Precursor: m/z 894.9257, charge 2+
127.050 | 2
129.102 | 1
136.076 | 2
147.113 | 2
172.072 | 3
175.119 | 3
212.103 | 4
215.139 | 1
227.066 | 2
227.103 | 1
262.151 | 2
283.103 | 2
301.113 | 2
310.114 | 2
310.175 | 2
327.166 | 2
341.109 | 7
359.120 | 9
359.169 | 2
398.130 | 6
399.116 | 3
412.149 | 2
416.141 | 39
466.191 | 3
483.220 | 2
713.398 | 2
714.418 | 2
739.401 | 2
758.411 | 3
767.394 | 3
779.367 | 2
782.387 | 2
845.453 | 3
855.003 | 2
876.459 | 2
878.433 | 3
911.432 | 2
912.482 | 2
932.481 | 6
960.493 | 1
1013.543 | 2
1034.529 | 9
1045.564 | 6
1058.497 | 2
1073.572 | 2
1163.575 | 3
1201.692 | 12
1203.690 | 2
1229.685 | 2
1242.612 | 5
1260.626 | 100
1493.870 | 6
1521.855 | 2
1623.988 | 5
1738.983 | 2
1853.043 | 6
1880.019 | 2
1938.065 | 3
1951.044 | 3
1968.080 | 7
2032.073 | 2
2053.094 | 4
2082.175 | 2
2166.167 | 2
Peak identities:
175.119	y1 +R
713.398	y5
876.459	y6 +Y
1034.529	y8 +GT
1163.575	y9 +E
1260.626	y10 +P
359.120	b3 +(+27.99)-ESN
416.141	b4 +G
1242.612	y10-H2O
227.066	b2-H2O
341.109	b3-H2O
398.130	b4-H2O
399.116	b4-NH3
172.072	int NG
227.103	int PE
136.076	immonium Y
Proposed peptide: (+27.99)-ESNGLPEGTYYYIVR
Match probability: 80%
Lower-ranked matches: ES(+27.99)NGLPEGTYYYIVR (10%)
Too few site-determining ions to place the modification firmly.
Protein match: Conserved repeat domain protein (Fjoh_3952, A5FCV7)
Protein positions: 3158-3172
Taxon: Flavobacterium johnsoniae

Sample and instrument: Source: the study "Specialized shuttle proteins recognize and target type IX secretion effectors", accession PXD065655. Origin (species): Flavobacterium johnsoniae. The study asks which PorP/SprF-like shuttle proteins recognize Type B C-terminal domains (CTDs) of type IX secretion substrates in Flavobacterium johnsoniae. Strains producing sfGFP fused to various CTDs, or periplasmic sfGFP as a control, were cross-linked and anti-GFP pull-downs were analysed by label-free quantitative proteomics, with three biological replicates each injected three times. Sample conditions: strain: CJ1827 (streptomycin-resistant derivative of ATCC 17061); material: cell lysate; medium: Casitone Yeast Extract (CYE); extract: anti-GFP co-immunoprecipitation after DSSO cross-linking. Digestion enzyme: trypsin. Measurements were performed with Q Exactive Plus as the instrument. Multiply charged fragments may be listed at their singly charged m/z, since the data were charge-deconvoluted.